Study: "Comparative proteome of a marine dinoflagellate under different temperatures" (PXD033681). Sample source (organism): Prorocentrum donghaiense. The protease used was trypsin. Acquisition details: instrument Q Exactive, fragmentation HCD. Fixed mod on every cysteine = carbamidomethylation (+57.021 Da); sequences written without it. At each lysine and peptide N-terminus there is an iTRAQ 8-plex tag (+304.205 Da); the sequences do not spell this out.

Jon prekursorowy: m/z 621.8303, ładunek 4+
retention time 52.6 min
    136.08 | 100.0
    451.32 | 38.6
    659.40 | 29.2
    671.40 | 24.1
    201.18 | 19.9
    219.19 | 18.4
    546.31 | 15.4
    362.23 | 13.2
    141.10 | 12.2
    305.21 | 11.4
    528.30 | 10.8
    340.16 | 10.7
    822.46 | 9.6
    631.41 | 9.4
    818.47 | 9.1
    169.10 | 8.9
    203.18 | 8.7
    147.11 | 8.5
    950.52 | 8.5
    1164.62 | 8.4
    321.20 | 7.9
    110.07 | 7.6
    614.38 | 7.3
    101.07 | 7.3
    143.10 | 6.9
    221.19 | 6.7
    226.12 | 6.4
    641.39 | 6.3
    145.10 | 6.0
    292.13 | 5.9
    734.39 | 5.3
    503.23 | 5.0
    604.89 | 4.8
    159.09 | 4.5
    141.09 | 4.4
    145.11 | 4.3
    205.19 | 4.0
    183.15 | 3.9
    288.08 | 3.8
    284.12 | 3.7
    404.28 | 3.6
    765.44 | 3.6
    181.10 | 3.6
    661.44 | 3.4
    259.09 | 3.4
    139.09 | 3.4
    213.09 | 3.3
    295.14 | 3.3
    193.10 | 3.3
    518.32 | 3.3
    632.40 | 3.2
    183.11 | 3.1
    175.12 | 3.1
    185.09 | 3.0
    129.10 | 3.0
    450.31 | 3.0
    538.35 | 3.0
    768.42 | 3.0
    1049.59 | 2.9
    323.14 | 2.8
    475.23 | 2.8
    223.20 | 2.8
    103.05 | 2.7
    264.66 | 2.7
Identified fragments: [(451.32, "y1"), (614.38, "y2"), (671.40, "y3"), (818.47, "y4"), (362.23, "b1"), (546.31, "b3"), (659.40, "b4"), (822.46, "b5"), (950.52, "b6"), (1049.59, "b7"), (1164.62, "b8"), (528.30, "b3-H2O"), (641.39, "b4-H2O"), (518.32, "a3"), (631.41, "a4"), (141.10, "PA-CO internal"), (169.10, "PA internal"), (185.09, "PS internal"), (213.09, "DP internal"), (226.12, "PAG internal"), (284.12, "DPA internal"), (292.13, "YQ internal"), (340.16, "PAGN internal"), (101.07, "imm Q"), (136.08, "imm Y"), (305.21, "cleaved tag")]
Peptide call: GPSLYQVDPAGNYFGYK (confidence 99%)
Cleavages seen: 11 of 16
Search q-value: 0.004
From protein: Proteasome subunit alpha type (PCOR1329_LOCUS82434, A0ABN9Y4F4)
Precursor neutral mass: 2483.292 Da
Order not shown by the fragments: P2-S3, P9-Y13